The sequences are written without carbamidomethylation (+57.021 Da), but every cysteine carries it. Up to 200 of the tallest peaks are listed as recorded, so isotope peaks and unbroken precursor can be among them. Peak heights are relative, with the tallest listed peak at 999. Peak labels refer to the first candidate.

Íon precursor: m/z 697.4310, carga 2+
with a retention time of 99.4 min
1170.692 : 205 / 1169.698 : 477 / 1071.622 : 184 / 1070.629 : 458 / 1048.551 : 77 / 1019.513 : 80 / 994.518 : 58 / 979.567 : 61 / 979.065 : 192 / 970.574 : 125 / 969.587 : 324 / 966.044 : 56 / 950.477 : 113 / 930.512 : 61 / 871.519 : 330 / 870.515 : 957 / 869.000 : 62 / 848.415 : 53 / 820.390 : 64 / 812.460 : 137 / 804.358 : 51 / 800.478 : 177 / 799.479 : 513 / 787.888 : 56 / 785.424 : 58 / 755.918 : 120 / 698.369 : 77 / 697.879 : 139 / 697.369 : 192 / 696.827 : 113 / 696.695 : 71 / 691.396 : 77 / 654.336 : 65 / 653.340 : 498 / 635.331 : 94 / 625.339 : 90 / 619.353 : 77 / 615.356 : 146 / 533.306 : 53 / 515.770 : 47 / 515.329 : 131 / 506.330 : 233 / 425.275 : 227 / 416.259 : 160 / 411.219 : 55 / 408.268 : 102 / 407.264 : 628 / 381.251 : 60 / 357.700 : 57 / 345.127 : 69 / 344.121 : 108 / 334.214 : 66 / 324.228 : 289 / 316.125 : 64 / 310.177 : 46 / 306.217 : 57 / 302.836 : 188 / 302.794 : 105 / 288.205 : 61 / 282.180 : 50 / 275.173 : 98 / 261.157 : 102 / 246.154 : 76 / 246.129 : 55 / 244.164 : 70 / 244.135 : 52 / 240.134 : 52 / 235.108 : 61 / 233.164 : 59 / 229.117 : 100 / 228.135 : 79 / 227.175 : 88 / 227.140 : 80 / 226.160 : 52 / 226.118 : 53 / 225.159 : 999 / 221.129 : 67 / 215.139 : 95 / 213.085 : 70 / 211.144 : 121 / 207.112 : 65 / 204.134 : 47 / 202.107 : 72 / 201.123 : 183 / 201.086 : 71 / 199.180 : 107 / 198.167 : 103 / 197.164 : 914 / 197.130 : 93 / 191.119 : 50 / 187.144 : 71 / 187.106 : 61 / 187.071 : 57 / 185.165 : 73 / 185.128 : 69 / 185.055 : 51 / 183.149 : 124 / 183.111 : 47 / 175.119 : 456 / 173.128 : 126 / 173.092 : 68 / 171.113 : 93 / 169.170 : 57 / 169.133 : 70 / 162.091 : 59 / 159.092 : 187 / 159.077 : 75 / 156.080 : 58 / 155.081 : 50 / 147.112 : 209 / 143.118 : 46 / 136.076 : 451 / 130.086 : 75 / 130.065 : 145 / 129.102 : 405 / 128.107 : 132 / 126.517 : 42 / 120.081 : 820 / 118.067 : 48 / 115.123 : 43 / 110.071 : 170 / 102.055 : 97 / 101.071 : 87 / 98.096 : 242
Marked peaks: 175.119 [y1 +R], 246.154 [y2 +A], 416.259 [y4 +GL], 515.329 [y5 +V], 799.479 [y8 +GQV], 870.515 [y9 +A], 969.587 [y10 +V], 1070.629 [y11 +T], 1169.698 [y12 +V], 225.159 [b2 +[Delta:H(2)C(2)]-VV], 324.228 [b3 +V], 425.275 [b4 +T], 306.217 [b3-H2O], 407.264 [b4-H2O], 506.330 [b5-H2O], 98.096 [a1], 197.164 [a2], 143.118 [int. VA-CO], 171.113 [int. VA], 173.128 [int. VT-CO], 183.111 [int. VT-H2O], 185.128 [int. LA], 201.123 [int. VT], 228.135 [int. QV], 101.071 [immonium Q], 198.167 [a2 M+1], 408.268 [b4-H2O M+1], 800.478 [y8 M+1], 871.519 [y9 M+1], 1170.692 [y12 M+1]
Sequence: [Delta:H(2)C(2)]-VVVTVAGQVVGLAR
Reliability: 85%
Theoretical neutral mass: 1392.8453 Da | Precursor error: +1.6 ppm | Cleavages seen: 9 of 13 | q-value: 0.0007 | Source protein: Mucin-2 (Fcgbp, E9Q9C6) | Protein positions: 2088-2101 | Taxon: Mus musculus

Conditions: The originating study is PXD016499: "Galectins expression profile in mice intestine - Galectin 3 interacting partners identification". Species: Mus musculus. Sample conditions: strain: C57BL/6; material: jejunum enterocytes. The protease used was trypsin. How were the ions fragmented? By HCD.